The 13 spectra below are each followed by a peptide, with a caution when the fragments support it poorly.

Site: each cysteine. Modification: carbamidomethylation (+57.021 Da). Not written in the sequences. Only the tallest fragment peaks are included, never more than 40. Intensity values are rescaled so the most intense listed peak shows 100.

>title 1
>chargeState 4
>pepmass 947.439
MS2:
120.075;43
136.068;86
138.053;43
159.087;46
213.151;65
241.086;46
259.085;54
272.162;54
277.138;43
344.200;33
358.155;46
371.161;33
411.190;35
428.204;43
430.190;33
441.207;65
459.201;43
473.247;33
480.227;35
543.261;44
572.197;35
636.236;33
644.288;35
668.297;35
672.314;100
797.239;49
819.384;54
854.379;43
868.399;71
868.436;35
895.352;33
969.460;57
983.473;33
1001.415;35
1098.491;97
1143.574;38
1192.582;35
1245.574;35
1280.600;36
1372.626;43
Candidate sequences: unassigned

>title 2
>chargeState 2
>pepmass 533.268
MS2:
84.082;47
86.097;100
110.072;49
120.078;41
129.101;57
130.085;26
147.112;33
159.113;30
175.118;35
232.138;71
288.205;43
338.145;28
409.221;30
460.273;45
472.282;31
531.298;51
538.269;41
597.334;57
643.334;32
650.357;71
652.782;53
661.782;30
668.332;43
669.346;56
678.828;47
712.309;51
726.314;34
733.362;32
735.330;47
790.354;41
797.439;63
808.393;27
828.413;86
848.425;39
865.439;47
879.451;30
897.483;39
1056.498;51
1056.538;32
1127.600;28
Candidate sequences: no peptide assigned

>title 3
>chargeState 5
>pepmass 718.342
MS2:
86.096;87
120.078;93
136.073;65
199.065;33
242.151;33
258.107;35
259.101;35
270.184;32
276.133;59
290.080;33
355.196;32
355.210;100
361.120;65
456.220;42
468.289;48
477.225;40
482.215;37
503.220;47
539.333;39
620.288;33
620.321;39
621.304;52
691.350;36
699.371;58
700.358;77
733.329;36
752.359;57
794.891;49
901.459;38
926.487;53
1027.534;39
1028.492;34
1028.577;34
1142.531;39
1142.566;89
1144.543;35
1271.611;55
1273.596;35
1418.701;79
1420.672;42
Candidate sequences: unidentified

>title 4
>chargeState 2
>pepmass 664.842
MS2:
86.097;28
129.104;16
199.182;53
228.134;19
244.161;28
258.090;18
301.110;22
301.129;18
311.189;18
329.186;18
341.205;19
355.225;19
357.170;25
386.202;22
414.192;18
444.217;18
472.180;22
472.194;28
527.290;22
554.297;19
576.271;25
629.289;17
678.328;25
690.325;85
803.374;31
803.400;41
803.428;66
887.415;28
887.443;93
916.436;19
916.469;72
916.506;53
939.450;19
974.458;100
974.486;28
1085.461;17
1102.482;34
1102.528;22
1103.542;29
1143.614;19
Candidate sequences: {"LLQSPCVDTAPK": "uncertain, 55%", "other": "uncertain, 45%"}
Ion assignments:
y2: 244.16
y8: 887.44
y8^2+: 444.22
y9: 974.46
y10: 1102.53
a2: 199.18
imm L/I: 86.10

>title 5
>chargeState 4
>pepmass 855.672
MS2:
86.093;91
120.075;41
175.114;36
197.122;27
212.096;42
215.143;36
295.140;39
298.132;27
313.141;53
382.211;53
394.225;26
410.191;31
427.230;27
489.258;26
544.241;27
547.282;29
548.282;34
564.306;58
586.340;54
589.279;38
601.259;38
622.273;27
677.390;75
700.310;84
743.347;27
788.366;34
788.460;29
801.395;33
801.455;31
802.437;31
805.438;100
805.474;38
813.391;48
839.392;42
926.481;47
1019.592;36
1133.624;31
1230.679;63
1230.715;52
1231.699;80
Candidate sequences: no peptide assigned

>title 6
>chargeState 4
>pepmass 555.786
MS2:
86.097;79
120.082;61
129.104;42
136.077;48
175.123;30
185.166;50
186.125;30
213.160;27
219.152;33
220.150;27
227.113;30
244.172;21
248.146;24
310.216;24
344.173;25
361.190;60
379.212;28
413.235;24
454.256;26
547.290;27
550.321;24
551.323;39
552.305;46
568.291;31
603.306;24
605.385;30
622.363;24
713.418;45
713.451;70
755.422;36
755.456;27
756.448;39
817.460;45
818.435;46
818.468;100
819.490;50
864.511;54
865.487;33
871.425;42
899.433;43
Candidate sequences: unassigned

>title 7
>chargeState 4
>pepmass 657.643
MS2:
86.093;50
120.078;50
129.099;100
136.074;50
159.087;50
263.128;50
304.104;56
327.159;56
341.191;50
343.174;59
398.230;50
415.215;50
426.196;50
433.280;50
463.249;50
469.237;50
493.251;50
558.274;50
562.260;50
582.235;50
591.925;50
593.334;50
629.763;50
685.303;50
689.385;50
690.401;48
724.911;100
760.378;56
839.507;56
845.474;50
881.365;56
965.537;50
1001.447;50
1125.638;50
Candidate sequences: no reliable match

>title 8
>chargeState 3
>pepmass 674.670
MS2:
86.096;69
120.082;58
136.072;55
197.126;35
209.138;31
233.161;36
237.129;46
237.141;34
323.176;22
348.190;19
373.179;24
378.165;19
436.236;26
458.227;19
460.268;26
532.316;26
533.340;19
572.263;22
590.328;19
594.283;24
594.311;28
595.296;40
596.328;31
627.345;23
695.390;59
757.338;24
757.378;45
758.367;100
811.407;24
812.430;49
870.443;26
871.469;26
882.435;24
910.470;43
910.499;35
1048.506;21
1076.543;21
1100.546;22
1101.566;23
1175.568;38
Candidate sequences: no reliable match

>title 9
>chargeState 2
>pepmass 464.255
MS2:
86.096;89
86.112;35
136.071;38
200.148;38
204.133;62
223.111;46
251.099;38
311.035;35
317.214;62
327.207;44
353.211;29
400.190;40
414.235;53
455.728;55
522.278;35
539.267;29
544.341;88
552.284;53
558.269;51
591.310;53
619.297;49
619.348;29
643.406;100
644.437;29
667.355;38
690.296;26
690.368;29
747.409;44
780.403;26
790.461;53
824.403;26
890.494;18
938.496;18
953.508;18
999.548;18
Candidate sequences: no reliable match

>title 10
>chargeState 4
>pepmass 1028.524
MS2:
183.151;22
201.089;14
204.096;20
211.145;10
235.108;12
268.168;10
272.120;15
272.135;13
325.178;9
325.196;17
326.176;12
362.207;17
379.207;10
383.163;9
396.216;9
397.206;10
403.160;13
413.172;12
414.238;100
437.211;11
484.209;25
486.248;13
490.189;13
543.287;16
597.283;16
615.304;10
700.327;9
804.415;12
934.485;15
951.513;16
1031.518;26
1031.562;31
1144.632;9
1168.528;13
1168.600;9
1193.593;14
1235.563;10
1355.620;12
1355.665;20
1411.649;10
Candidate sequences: unassigned

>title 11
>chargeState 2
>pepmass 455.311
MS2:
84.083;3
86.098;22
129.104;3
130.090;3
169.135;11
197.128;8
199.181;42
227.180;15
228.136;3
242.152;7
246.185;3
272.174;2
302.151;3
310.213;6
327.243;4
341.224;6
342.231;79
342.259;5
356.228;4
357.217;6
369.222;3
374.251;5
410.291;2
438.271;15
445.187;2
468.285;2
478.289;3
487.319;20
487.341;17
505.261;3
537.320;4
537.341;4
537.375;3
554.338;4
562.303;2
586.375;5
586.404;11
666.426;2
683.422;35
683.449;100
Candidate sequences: no peptide assigned

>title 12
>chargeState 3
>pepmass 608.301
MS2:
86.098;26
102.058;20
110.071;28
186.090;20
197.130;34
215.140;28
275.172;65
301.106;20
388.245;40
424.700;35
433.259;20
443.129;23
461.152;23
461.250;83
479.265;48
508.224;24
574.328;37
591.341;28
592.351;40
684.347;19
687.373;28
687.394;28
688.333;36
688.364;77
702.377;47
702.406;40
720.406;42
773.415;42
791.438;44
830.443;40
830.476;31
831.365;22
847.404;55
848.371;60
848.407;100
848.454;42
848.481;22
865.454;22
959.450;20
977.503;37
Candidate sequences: no confident match

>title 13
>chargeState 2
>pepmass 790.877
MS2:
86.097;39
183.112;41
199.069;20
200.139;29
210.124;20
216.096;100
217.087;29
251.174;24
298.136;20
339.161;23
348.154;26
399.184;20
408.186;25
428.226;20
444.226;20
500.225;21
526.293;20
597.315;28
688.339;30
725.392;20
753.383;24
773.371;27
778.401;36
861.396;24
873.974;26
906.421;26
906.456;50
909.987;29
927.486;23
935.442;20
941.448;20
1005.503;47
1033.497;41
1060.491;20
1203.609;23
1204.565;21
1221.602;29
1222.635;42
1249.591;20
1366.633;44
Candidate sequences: no confident match

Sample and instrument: Organism(s): Homo sapiens. Deep one-shot shotgun proteome profiling of an adult human dermal fibroblast cell line using a two-meter monolithic silica C18 capillary column without prefractionation. Triplicate measurements were merged to build a customised protein database for a project on iPS cells. Tryptic digest of 4 µg cell lysate injected directly on a 2 m, 100 µm i.d. monolithic silica C18 capillary column; 8 h gradient at 500 nL/min; TripleTOF 5600; UniProt search, 1% FDR. Digestion of the proteins employed trypsin. Source instrument: TripleTOF 5600.